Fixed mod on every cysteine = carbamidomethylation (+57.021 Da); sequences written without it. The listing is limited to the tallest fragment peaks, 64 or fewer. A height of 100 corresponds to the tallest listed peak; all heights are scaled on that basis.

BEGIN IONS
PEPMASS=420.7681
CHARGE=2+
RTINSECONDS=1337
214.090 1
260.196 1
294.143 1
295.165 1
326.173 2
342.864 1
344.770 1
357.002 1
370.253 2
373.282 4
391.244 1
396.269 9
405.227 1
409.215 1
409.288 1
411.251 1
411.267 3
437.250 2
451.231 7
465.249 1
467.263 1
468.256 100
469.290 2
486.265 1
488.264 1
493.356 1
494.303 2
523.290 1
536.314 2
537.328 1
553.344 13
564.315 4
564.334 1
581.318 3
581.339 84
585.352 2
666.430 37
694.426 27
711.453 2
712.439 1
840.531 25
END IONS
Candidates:
1. RVPDLIK - probable, 95%
Molecular formula: C38H69N11O10; Theoretical neutral mass: 839.5229 Da; Intensity explained: 86%; Cleavages seen: 4 of 6; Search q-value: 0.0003; Neutral mass: 839.522 Da
Fragment ions:
- y2, 260.196
- int(PDL), 326.173
- y3, 373.282
- b4-17, 451.231
- b4, 468.256
- a5, 553.344
- b5-17, 564.315
- b5, 581.339
- y5, 585.352
- y6-18, 666.430
- b6, 694.426
- precursor, 840.531

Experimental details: Species of origin: Caulobacter vibrioides NA1000. The sample: strain: NA1000; medium: PYE. Proteins were subjected to digestion with trypsin. The measurements were made on timsTOF Pro.